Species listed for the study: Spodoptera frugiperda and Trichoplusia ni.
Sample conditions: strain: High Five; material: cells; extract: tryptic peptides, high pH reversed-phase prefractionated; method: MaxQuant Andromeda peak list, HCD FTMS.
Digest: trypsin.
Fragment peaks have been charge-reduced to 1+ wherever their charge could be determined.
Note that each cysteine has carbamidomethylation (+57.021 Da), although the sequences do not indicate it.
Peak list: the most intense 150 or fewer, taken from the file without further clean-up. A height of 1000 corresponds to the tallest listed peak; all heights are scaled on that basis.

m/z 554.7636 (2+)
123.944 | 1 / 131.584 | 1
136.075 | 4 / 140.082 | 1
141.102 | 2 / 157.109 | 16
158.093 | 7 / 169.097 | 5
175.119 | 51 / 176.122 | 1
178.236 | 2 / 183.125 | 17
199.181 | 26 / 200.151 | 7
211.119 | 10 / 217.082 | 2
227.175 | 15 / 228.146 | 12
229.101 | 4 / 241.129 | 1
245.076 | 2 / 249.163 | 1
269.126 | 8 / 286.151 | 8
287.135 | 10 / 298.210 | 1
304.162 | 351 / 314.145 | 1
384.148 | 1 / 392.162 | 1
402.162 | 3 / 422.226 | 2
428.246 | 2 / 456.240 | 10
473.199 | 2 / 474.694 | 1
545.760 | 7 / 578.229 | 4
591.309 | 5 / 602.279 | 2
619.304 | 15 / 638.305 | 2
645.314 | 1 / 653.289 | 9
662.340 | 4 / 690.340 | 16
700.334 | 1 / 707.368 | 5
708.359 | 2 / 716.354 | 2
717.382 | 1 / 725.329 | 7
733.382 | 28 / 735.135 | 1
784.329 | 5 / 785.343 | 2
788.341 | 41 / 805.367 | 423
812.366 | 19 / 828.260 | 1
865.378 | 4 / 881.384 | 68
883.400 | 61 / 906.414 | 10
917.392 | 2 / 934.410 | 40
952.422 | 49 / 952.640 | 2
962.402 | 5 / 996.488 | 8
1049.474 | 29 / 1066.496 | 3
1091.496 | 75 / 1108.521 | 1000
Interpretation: RAPMYADER
Conf.: 99%
Calculated mass: 1107.5131 Da
Matched intensity: 86%
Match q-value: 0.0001
Identified fragments: 136.075 = immonium Y | 141.102 = int. AP-CO | 157.109 = y1-H2O | 158.093 = y1-NH3 | 169.097 = int. AP | 175.119 = y1 | 176.122 = y1 13C | 200.151 = a2 | 211.119 = b2-NH3 | 217.082 = int. DE-CO | 228.146 = b2 | 229.101 = int. PM | 245.076 = int. DE | 286.151 = y2-H2O | 287.135 = y2-NH3 | 304.162 = y2 | 392.162 = int. PMY | 402.162 = y3-NH3 | 428.246 = a4 | 456.240 = b4 | 473.199 = y4-NH3 | 545.760 = parent-H2O^2+ | 578.229 = int. PMYAD | 591.309 = a5 | 602.279 = b5-NH3 | 619.304 = b5 | 653.289 = y5 | 690.340 = b6 | 784.329 = y6 | 788.341 = b7-NH3 | 805.367 = b7 | 881.384 = y7 | 906.414 = a8 | 917.392 = b8-NH3 | 934.410 = b8 | 952.422 = y8 | 1108.521 = parent